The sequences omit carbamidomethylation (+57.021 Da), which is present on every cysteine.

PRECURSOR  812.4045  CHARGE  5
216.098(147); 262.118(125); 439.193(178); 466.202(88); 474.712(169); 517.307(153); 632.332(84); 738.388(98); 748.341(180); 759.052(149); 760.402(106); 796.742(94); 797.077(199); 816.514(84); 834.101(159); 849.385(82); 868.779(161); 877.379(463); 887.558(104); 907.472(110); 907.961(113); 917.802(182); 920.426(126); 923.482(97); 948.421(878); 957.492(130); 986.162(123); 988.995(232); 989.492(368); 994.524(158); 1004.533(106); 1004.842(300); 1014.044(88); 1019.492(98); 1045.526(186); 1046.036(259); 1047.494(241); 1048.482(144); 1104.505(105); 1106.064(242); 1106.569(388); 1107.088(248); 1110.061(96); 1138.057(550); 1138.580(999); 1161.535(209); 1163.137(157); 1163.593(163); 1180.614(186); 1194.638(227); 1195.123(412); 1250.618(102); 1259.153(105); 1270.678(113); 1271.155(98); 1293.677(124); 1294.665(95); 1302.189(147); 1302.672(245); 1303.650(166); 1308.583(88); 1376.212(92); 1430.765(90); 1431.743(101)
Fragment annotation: 216.098: int(SQ); 262.118: int(GGF); 439.193: b7++; 466.202: b8-NH3++; 474.712: b8++; 517.307: y4; 632.332: y5; 748.341: b6; 759.052: y18+++; 796.742: y19+++; 797.077: y19+++ M+1; 849.385: a7; 877.379: b7; 907.472: y14++; 920.426: a8; 923.482: y7; 948.421: b8; 988.995: y15++; 989.492: y15++ M+1; 994.524: y8; 1019.492: a9; 1045.526: y16++; 1046.036: y16++ M+1; 1047.494: b9; 1104.505: b10; 1138.057: y18++; 1161.535: b11; 1163.593: y9-NH3; 1180.614: y9; 1194.638: y19++; 1293.677: y10; 1308.583: b12; 1430.765: y11
Putative peptide: FRQDSNEAVGGFFSQIGQLYM[Oxidation]VHHLWAYKDLQTR 99%
Modifications: oxidation on M21; Cleavages seen: 19 of 33; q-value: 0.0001; Residues the ladder does not order: F1-N6, F13-Q15, G17-Q18, M21-H23, Y28-K29, L31-R34

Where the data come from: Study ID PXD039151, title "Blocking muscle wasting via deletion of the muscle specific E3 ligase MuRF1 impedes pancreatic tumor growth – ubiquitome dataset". The sample comes from Mus musculus. The study asks whether the muscle-specific E3 ubiquitin ligase MuRF1 is required for muscle wasting caused by pancreatic cancer. Wild-type and MuRF1 knockout mice received orthotopic KPC pancreatic tumor cells or saline (sham), and tibialis anterior muscles were collected over tumor progression. This dataset covers the ubiquitinome, measured on pooled muscle samples per group. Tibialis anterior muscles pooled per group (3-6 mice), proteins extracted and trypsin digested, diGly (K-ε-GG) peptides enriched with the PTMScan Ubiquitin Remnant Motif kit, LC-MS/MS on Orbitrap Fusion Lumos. The sample: material: tibialis anterior muscle (pooled); extract: diGly (K-ε-GG) ubiquitin remnant peptide enrichment. The peptides result from digestion with trypsin. The instrument was Orbitrap Fusion Lumos, and the fragmentation method was HCD.